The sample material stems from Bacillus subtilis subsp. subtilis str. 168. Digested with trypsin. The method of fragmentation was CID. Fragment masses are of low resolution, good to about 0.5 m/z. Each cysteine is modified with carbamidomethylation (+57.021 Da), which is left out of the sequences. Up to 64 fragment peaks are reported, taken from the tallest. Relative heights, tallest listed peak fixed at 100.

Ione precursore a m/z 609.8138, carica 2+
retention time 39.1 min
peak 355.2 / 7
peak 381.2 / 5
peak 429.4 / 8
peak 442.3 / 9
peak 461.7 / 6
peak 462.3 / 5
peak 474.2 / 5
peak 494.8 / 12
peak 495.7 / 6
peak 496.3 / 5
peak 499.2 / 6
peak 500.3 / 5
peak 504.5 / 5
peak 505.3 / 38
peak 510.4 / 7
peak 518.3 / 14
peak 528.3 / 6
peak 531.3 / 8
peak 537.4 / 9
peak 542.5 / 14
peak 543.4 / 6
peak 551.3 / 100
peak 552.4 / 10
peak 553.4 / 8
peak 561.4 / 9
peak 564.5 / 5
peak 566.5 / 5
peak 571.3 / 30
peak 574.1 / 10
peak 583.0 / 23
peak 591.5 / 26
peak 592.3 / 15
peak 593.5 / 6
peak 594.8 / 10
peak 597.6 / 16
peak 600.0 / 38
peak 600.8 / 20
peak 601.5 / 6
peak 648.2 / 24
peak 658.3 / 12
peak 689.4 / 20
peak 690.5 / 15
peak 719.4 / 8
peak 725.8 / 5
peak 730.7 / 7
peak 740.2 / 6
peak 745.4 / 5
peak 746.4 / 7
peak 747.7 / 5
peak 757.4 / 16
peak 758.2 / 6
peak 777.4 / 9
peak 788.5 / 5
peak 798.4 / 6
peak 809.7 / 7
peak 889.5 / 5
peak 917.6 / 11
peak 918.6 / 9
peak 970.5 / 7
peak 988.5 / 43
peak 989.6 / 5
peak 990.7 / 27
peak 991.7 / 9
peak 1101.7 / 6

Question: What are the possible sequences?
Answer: QTVLESSDQLV
Posterior probability: 0.98

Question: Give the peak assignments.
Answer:
ion	m/z
b9	988.5
b5	571.3
y6	648.2
b6	658.3
y5	561.4
y7	777.4
b4	442.3
b9-H2O	970.5
b10	1101.7
b7	745.4
y4	474.2

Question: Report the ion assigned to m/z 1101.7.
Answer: m/z 1101.7 is identified as b10, representing the first 10 residues (QTVLESSDQL), charge 1+.